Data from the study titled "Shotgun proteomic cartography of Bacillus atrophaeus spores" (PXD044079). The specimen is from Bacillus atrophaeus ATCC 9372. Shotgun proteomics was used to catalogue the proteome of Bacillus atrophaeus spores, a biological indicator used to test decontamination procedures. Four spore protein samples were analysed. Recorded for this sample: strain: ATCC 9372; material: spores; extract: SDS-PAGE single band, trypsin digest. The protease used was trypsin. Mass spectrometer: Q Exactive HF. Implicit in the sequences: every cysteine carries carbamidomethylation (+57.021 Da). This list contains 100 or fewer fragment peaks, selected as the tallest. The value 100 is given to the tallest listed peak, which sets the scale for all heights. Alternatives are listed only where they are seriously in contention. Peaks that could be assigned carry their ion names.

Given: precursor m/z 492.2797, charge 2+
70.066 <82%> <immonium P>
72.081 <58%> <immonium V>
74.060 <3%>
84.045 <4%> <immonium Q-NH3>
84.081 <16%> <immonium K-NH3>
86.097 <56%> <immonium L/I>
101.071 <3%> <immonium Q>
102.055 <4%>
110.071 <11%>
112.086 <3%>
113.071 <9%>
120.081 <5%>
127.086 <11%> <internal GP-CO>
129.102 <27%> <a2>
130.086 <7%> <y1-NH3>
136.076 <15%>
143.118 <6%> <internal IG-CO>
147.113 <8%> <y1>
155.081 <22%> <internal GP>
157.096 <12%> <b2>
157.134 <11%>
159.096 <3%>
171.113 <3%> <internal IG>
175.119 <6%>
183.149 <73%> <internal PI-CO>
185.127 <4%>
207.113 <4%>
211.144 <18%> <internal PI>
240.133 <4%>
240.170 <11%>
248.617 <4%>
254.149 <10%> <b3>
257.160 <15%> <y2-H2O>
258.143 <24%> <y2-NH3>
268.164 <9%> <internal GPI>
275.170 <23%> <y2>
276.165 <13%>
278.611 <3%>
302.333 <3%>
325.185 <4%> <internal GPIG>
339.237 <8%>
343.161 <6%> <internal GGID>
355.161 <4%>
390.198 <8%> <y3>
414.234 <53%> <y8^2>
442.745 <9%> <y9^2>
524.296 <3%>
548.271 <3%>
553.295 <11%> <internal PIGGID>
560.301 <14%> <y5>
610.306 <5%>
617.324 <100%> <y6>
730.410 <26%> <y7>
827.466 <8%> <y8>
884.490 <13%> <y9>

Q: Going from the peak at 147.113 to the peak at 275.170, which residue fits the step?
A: Delta = 128.057; match: glutamine (Q) (residue mass 128.059).

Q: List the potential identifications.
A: VGPIGGIDQK
Conf.: very high
Could also be: none